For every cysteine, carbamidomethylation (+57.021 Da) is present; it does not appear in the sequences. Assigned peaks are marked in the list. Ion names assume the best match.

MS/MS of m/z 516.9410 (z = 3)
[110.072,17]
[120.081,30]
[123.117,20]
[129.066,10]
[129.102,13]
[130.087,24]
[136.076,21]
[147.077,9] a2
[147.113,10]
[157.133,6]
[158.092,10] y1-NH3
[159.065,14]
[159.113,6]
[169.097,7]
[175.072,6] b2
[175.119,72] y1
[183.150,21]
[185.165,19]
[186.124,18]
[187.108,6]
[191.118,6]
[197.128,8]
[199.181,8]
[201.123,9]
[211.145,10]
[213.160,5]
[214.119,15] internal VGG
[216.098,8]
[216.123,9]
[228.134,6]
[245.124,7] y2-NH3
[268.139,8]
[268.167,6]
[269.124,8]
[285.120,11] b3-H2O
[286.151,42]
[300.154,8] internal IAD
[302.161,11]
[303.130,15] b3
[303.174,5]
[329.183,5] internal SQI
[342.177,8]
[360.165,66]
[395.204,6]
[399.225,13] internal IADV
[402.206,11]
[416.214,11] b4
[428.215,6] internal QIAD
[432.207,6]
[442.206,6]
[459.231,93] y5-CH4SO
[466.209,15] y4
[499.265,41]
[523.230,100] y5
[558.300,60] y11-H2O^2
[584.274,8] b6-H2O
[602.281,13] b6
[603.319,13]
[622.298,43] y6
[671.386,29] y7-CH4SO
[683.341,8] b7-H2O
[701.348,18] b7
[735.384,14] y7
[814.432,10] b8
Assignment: SSQIADVLLVGGM[Oxidation]SR
How sure: firm, 99%
Modified residues: oxidation on M13; Precursor mass error: +2.2 ppm; Backbone bonds with an ion: 10 of 14; Organism: Caenorhabditis elegans

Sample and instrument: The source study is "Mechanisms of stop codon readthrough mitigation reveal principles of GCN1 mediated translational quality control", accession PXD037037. The study's record names Caenorhabditis elegans and Homo sapiens. Cleavage enzyme: trypsin. Recorded with HCD fragmentation (instrument: Q Exactive HF).